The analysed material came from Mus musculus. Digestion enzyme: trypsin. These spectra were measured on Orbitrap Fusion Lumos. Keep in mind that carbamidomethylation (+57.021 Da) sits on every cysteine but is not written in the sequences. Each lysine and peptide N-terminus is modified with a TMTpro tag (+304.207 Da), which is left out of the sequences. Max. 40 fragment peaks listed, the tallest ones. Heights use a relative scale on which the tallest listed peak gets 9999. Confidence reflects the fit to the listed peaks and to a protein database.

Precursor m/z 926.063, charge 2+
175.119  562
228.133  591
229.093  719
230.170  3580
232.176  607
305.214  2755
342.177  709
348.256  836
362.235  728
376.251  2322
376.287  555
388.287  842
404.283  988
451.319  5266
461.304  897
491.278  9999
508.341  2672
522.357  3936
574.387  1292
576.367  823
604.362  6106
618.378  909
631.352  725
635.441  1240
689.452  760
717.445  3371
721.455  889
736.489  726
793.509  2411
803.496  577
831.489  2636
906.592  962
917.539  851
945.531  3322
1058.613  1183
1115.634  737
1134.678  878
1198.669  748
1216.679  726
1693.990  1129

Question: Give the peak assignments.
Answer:
  451.319 y_1 +K
  522.357 y_2 +A
  635.441 y_3 +I
  736.489 y_4 +T
  793.509 y_5 +G
  906.592 y_6 +L
  1134.678 y_8 +NN
  376.251 b_1 +A
  491.278 b_2 +D
  604.362 b_3 +L
  717.445 b_4 +I
  831.489 b_5 +N
  945.531 b_6 +N
  1058.613 b_7 +L
  1115.634 b_8 +G
  1216.679 b_9 +T
  1198.669 b_9-H2O
  348.256 a_1
  576.367 a_3
  689.452 a_4
  803.496 a_5
  917.539 a_6
  228.133 IN internal
  229.093 NN internal
  342.177 INN internal
  305.214 cleaved tag

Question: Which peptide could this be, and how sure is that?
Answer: ADLINNLGTIAK
Chance of being right: 99%

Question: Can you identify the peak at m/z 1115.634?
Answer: The peak at m/z 1115.634 is b_8: the first 8 residues (ADLINNLG), charge 1+.

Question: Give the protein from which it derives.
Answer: Heat shock protein HSP 90-alpha (Hsp90aa1, P07901), residues 101 to 112 (not unique: other genes encoding it, 1).